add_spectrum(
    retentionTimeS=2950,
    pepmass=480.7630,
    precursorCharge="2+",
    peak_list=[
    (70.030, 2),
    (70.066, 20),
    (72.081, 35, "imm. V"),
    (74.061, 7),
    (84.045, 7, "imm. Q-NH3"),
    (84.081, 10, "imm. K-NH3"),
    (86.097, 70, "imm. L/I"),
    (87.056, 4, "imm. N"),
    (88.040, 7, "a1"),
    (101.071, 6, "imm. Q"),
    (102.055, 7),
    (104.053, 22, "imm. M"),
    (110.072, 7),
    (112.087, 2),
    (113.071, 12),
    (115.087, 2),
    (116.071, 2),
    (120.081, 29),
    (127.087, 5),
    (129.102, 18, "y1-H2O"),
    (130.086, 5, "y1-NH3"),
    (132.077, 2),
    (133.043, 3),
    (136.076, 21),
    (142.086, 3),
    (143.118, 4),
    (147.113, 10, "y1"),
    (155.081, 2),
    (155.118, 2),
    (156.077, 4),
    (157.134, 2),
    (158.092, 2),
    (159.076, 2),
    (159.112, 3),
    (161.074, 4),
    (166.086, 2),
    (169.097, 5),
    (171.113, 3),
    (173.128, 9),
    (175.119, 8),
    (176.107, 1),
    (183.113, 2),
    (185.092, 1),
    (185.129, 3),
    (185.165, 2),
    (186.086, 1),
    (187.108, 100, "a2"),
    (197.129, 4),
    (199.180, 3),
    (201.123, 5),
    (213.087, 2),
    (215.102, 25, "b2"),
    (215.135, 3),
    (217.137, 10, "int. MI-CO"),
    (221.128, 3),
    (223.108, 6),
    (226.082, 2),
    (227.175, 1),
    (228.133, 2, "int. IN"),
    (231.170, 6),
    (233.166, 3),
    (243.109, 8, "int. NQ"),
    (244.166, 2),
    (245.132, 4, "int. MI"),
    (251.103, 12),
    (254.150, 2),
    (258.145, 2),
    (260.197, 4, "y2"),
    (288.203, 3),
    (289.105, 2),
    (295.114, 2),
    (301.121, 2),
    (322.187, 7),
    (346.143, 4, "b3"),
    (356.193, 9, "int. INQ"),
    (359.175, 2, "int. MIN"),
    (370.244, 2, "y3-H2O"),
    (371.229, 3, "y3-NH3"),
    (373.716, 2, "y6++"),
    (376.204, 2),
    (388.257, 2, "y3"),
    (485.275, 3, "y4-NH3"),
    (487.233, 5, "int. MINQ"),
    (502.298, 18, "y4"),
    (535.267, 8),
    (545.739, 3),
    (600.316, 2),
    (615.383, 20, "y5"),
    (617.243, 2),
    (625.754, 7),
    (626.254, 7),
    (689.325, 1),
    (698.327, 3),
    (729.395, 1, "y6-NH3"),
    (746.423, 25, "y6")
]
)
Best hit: DVMINQLK
How sure: 99%
Formula: C41H73N11O13S; Calculated mass: 959.5110 Da; Intensity explained: 60%; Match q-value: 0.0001; Observed mass: 959.511 Da

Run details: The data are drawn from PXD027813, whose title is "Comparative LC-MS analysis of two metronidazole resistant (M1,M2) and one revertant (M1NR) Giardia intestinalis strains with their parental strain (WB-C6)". Sample from Giardia lamblia ATCC 50803. The sample: material: trophozoite cells; medium: TYI-S-33; strain: WB-C6; genotype: parental, metronidazole sensitive. Proteins were digested with trypsin. Fragmentation by HCD; spectra measured on Q Exactive Plus.